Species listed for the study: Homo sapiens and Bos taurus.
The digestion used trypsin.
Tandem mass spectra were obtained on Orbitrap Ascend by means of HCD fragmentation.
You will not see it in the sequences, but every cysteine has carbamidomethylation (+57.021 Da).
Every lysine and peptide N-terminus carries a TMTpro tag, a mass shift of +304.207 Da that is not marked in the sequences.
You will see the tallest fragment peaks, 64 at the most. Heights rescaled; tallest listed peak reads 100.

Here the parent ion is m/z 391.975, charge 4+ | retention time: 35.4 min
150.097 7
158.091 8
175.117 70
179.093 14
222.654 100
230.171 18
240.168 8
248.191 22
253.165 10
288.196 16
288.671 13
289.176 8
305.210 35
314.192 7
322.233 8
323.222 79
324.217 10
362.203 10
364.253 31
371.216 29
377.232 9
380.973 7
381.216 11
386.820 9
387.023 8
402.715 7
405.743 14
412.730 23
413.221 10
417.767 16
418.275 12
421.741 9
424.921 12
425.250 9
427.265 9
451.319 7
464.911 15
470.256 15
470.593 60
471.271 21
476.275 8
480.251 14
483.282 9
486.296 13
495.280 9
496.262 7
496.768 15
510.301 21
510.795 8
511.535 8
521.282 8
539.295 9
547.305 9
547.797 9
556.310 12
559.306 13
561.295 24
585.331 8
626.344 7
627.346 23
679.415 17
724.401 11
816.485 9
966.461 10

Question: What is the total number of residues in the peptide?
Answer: The peptide has 10 residues.

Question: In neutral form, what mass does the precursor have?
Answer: It comes to 1563.871 Da, via (m/z − 1.00728) × 4.

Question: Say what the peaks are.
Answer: 158.091 -> y1-17 | 175.117 -> y1 | 222.654 -> y3(2+) | 288.671 -> b2(2+) | 305.210 -> cleaved tag | 314.192 -> y2-17 | 362.203 -> b3(2+) | 371.216 -> y6(2+) | 412.730 -> b4(2+) | 413.221 -> y7-17(2+) | 421.741 -> y7(2+) | 427.265 -> y3-17 | 495.280 -> y8(2+) | 496.768 -> b6(2+) | 556.310 -> y4-17 | 559.306 -> b2-17 | 561.295 -> b7(2+) | 627.346 -> y5-17 | 724.401 -> y6-17

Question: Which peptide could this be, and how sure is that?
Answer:
- RDFTPAELRR - 99%

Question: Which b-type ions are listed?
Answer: b2, b3, b4, b6 and b7.